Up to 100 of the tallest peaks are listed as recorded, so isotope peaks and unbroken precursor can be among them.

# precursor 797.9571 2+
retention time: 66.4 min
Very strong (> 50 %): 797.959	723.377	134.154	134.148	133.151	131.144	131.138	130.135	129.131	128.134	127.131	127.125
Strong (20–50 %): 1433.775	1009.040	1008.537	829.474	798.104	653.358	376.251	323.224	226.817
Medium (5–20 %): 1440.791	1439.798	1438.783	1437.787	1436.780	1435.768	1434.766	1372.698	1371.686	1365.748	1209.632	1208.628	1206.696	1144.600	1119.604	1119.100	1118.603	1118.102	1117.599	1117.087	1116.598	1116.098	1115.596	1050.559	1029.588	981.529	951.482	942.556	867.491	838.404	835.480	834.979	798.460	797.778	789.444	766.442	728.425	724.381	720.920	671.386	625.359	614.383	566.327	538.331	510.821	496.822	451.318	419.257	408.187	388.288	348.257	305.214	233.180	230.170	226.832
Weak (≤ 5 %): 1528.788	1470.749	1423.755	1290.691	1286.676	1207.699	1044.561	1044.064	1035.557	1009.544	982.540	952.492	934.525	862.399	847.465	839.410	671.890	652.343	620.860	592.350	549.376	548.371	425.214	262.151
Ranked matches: {"[+304.2071]-NFSITNYK[+304.2071]": "high, 99%"}
PTMs: a TMTpro tag on the N-terminus and a TMTpro tag on K8 | Molecular formula: C61[13C]14H117N13[15N]4O20 | Calculated mass: 1593.9012 Da | Matched intensity: 59% | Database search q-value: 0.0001 | Precursor neutral mass: 1593.900 Da
Peak annotations: 451.318 is y1 | 614.383 is y2 | 728.425 is y3 | 829.474 is y4 | 942.556 is y5 | 1029.588 is y6 | 419.257 is b1 | 566.327 is b2 | 653.358 is b3 | 766.442 is b4 | 867.491 is b5 | 981.529 is b6 | 1144.600 is b7 | 538.331 is a2 | 625.359 is a3 | 1116.598 is a7 | 789.444 is p-NH3^2 | 797.959 is p^2 | 305.214 is intact tag | 127.125 is reporter | 127.131 is reporter | 128.134 is reporter | 129.131 is reporter | 130.135 is reporter | 131.138 is reporter | 131.144 is reporter | 133.151 is reporter | 134.148 is reporter | 134.154 is reporter | 798.460 is p^2 isotope | 982.540 is b6 isotope

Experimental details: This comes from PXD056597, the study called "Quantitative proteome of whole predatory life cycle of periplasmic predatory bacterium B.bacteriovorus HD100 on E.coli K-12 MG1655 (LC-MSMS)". Sample organism: Bdellovibrio bacteriovorus HD100. Experimental condition: strain: HD100 and K-12 MG1655; material: cell pellet; genotype: wild type; medium: Ca/HEPES buffer. The digesting enzyme was trypsin. Instrument | Orbitrap Fusion Lumos.